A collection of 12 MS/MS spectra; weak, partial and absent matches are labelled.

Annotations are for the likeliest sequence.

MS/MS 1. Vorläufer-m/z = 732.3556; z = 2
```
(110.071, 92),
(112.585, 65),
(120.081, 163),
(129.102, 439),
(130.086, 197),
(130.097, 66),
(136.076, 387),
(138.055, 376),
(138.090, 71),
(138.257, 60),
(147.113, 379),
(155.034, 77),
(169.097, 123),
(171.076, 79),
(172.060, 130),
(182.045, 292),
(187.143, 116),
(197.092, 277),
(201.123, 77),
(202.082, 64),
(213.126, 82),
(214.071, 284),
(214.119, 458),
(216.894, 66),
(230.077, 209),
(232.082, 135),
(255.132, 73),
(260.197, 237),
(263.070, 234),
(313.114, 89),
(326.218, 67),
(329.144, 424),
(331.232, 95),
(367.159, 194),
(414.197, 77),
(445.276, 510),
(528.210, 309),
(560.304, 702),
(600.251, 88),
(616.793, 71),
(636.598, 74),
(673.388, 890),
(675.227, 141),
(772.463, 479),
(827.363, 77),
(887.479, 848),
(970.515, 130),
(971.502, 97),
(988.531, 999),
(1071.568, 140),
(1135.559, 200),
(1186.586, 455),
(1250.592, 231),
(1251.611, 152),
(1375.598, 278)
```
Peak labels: y1-H2O at 129.10; y1-NH3 at 130.09; y1 at 147.11; b2-NH3 at 197.09; int(ND-CO) at 202.08; b2 at 214.12; int(ND) at 230.08; y2 at 260.20; int(DM[+15.9949]) at 263.07; b3 at 329.14; y3 at 331.23; int(IDNA) at 414.20; y4 at 445.28; y5 at 560.30; y11-H2O^2 at 616.79; y6 at 673.39; b6-NH3 at 675.23; y7 at 772.46; y8 at 887.48; y9-H2O at 970.52; y9-NH3 at 971.50; y9 at 988.53; y10-CH4SO at 1071.57; y10 at 1135.56; y11 at 1250.59
Possible peptides:
1. VNDM[+15.9949]TDVIDNALK: 0.99
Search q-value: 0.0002
Order taken from the database: V1-N2

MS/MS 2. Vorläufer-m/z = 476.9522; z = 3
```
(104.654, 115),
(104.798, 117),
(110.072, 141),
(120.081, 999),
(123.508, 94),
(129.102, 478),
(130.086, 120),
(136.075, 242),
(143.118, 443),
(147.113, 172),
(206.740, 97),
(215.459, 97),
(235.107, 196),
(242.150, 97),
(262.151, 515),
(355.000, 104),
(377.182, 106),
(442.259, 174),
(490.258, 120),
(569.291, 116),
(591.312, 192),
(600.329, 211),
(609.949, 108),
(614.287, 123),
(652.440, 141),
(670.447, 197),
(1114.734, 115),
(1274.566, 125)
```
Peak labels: y1-H2O at 129.10; y1-NH3 at 130.09; y1 at 147.11; b4 at 442.26
Possible peptides:
1. KLEATNLLAEAKK: 0.60

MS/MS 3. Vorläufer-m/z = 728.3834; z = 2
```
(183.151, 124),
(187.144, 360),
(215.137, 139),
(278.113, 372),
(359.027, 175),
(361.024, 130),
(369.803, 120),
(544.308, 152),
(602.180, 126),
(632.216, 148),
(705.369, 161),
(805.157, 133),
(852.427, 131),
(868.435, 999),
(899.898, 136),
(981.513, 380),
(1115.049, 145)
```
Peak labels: b2 at 278.11; b7 at 868.44
Possible peptides:
1. YNSAYLREAQLK: 0.60

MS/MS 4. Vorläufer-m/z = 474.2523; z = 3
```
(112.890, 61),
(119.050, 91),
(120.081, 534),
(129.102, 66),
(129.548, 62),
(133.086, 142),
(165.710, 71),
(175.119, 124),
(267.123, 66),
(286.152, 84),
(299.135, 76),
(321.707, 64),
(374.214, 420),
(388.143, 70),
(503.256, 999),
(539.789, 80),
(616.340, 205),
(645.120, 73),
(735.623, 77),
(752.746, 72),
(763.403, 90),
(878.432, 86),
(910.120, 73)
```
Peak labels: imm F at 120.08; y1 at 175.12; y2-NH3 at 286.15; b4-H2O at 299.14; y3 at 374.21; y4 at 503.26; y5 at 616.34; y6 at 763.40; y7 at 878.43
Possible peptides:
1. GGTTIIDFLEAQR: 0.99
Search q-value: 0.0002
Order taken from the database: G1-I6, A11-Q12

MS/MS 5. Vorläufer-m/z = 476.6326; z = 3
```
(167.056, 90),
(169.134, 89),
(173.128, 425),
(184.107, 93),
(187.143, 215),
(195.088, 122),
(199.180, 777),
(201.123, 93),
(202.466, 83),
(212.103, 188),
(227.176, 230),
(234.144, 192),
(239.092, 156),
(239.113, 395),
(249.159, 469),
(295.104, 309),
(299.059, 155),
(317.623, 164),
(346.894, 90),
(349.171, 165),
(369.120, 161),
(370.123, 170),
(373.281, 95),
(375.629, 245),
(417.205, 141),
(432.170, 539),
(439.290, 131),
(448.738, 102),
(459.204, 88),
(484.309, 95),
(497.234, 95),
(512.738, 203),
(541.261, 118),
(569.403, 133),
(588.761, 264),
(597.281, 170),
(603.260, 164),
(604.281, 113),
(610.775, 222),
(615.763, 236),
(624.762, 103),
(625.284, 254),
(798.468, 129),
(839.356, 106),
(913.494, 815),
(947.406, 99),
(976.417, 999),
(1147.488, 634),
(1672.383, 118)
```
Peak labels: a2 at 173.13; y3^2 at 187.14; b2 at 201.12; y3 at 373.28; b5 at 484.31
Possible peptides:
1. VTIAVGTDLGKLLK: 0.60

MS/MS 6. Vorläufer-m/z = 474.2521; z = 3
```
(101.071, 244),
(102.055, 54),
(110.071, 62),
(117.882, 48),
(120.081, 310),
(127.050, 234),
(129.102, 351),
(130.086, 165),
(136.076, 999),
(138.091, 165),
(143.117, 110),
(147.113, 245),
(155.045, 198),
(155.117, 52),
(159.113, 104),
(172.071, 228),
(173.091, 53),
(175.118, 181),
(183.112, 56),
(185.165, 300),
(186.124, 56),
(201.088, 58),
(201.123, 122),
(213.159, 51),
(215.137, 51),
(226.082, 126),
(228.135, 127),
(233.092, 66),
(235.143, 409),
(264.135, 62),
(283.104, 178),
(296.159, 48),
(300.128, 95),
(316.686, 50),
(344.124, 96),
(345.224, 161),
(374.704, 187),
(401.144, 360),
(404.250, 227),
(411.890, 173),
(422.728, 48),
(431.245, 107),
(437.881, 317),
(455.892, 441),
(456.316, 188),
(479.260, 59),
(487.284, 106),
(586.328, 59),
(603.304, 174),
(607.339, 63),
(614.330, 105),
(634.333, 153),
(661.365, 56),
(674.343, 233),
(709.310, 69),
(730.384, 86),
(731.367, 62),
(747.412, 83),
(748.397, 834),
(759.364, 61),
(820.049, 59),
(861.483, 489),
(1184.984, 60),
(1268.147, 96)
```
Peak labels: imm E at 102.06; imm Y at 136.08; y1 at 175.12; y3 at 345.22; y8^2 at 422.73; y5 at 603.30; y6 at 674.34
Possible peptides:
1. KDLGYGLAEEAVR: 0.90
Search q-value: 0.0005
Order taken from the database: K1-Y5, G6-L7, A11-V12

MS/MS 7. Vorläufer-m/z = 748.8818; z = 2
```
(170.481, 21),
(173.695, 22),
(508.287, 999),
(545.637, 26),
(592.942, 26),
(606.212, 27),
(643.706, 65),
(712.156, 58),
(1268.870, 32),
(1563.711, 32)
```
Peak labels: y4 at 508.29
Possible peptides:
1. [+42.0106]-M[+15.9949]NTARTQKLM[+15.9949]TK: 0.55

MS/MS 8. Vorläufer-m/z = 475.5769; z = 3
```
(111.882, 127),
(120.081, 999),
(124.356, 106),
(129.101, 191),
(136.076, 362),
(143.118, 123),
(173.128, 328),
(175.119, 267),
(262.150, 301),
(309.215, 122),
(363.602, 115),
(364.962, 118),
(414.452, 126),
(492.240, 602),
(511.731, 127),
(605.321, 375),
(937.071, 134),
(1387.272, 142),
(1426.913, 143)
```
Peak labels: imm F at 120.08; y1 at 175.12; y2 at 262.15; y4 at 492.24; y5 at 605.32
Possible peptides:
1. WKETQFLTESR: 0.90
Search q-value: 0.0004
Order taken from the database: W1-F6, T8-E9

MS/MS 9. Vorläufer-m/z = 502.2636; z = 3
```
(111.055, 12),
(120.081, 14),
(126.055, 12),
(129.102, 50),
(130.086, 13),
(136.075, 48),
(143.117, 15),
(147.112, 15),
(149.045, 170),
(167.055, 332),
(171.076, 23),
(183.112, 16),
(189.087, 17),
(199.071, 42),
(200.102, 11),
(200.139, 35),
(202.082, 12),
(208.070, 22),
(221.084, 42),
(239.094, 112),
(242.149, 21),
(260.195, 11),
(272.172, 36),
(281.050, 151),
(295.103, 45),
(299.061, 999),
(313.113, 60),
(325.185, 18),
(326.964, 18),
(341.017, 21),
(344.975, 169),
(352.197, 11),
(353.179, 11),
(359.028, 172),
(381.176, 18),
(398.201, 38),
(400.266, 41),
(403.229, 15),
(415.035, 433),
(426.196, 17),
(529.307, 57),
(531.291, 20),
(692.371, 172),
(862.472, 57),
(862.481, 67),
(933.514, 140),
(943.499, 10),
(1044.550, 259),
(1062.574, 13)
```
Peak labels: imm Y at 136.08; a2 at 189.09; b2-H2O at 199.07; int(AGL) at 242.15; y2 at 272.17; b3-H2O at 313.11; y3 at 400.27; y6^2 at 403.23; b4-H2O at 426.20; y4 at 529.31; y9^2 at 531.29; y5 at 692.37; y7 at 862.48; y8 at 933.51; y9-NH3 at 1044.55
Possible peptides:
1. ESNIQAGLYEKPR: 0.99
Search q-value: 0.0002
Order taken from the database: E1-I4, P12-R13

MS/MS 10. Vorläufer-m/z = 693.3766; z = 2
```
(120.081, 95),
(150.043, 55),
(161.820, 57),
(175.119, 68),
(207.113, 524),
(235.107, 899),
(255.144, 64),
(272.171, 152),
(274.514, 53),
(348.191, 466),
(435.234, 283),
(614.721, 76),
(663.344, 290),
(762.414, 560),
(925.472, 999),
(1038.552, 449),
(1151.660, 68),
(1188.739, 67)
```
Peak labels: y1 at 175.12; a2 at 207.11; b2 at 235.11; b3 at 348.19; y9 at 1038.55
Possible peptides:
1. YAISSVYGLKER: 0.90
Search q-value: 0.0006
Order taken from the database: Y1-A2, S4-E11

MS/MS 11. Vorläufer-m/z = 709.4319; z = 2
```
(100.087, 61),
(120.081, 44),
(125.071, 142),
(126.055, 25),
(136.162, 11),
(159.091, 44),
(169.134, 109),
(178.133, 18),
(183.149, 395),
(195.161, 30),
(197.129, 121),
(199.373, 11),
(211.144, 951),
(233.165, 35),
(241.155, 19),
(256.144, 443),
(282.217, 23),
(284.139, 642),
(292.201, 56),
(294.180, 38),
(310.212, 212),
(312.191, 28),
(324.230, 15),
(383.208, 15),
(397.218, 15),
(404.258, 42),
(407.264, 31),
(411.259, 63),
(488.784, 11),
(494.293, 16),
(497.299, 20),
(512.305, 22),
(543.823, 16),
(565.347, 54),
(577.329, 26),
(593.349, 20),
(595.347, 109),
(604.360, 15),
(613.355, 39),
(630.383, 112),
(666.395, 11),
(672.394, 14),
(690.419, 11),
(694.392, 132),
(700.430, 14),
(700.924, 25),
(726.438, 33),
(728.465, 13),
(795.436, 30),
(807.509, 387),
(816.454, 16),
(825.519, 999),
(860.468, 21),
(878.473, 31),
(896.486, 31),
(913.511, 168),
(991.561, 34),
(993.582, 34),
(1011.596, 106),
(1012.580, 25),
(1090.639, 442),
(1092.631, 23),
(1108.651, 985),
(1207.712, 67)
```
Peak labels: imm F at 120.08; imm W at 159.09; b7-H2O^2 at 404.26; y4 at 593.35; prec-H2O^2 at 700.43; prec-NH3^2 at 700.92; b7-H2O at 807.51; b7 at 825.52
Possible peptides:
1. NKIKIIDFIWK: 0.55

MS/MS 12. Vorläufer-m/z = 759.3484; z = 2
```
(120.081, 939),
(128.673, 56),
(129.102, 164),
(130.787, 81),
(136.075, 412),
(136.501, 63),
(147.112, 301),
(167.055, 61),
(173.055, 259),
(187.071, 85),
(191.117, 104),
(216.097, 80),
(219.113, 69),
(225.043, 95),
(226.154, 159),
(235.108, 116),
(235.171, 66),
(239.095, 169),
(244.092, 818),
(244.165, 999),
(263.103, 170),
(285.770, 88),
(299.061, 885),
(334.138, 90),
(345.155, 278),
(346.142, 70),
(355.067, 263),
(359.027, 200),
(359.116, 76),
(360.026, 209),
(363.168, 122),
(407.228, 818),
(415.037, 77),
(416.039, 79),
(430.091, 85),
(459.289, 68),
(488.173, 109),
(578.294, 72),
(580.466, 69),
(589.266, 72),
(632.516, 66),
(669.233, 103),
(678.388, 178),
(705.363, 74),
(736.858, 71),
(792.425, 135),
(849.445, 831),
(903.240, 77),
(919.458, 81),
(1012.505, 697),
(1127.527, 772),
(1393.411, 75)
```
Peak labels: imm F at 120.08; y1-H2O at 129.10; imm Y at 136.08; y1 at 147.11; b2 at 173.06; int(DA) at 187.07; int(AF-CO) at 191.12; a3 at 216.10; int(AF) at 219.11; y2-H2O at 226.15; int(FD-CO) at 235.11; b3 at 244.09; y2 at 244.17; int(FD) at 263.10; int(DAF) at 334.14; y3 at 407.23; b5-H2O at 488.17; y7 at 792.43; y8 at 849.45; y9 at 1012.51; y10 at 1127.53
Possible peptides:
1. GDAFDYGNASIYPK: 0.99
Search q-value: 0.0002
Order taken from the database: G1-D2, N8-I11

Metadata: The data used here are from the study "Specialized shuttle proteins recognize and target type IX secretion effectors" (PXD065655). The material is from Flavobacterium johnsoniae. Proteolytic enzyme: trypsin. Analysis was carried out on Q Exactive Plus. Fragment peaks have been charge-reduced to 1+ wherever their charge could be determined.